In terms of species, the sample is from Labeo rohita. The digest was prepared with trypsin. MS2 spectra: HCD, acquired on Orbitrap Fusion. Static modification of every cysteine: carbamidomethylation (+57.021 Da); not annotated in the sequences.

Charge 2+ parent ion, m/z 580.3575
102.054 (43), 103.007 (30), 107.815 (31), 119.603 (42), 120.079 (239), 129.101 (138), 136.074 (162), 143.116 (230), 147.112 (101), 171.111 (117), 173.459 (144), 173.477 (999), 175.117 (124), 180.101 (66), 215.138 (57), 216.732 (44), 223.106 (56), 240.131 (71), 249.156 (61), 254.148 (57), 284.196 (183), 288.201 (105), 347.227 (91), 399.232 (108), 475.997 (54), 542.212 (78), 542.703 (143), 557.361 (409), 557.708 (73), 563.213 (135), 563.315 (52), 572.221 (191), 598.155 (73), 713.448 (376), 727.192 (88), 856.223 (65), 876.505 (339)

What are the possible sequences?
GLLYGVPISIK (99%)

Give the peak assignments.
- y1-18, 129.101
- immonium Y, 136.074
- a2, 143.116
- y1, 147.112
- b2, 171.111
- internal GVP, 254.148
- b3, 284.196
- y3, 347.227
- y5, 557.361
- y7, 713.448
- y8, 876.505

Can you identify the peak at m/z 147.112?
Peak at m/z 147.112, assigned y1: the last residue (K), charge 1+.

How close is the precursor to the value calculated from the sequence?
Error in ppm: -0.7 (calculated m/z 580.3579).